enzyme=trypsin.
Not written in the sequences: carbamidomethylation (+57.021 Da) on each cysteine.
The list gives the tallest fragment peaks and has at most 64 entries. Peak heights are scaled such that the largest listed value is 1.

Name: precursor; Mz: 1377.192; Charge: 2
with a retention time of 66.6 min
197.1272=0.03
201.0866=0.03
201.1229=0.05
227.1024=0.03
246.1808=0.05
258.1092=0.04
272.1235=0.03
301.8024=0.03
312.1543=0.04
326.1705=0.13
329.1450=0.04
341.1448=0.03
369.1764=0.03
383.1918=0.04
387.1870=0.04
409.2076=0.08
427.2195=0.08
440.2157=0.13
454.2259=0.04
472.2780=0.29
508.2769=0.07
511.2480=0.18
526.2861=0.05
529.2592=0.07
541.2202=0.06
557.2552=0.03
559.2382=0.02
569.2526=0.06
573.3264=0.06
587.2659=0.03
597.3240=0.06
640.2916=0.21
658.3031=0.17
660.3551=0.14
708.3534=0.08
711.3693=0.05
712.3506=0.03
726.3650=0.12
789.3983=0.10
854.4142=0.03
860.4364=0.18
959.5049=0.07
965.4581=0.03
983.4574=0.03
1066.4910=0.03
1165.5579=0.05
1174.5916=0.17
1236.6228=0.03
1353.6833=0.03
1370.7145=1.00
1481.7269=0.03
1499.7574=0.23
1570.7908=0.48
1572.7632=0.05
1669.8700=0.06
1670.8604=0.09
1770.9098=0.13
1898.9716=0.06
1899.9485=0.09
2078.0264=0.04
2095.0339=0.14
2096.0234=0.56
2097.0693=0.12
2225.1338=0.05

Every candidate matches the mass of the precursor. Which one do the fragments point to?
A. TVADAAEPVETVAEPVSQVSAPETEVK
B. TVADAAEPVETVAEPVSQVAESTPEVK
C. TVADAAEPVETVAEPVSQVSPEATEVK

Answer: B
Compare the matched b and y ions: 17 for A, 21 for B and 18 for C.

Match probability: 99%
Peak annotations: 246.1808: y2, 472.2780: y4, 573.3264: y5, 660.3551: y6, 789.3983: y7, 860.4364: y8, 959.5049: y9, 1174.5916: y11, 1370.7145: y13, 1499.7574: y14, 1570.7908: y15, 1669.8700: y16, 1770.9098: y17, 1899.9485: y18, 2225.1338: y21, 201.1229: b2, 387.1870: b4, 529.2592: b6, 658.3031: b7, 854.4142: b9, 983.4574: b10, 1353.6833: y13-NH3, 369.1764: b4-H2O, 440.2157: b5-H2O, 511.2480: b6-H2O, 640.2916: b7-H2O, 965.4581: b10-H2O, 1236.6228: b13-H2O, 197.1272: internal PV, 201.0866: internal AE, 227.1024: internal EP, 258.1092: internal ADA, 272.1235: internal AAE, 326.1705: internal EPV, 329.1450: internal ADAA, 427.2195: internal PVET, 526.2861: internal PVETV, 597.3240: internal PVETVA, 1670.8604: y16+i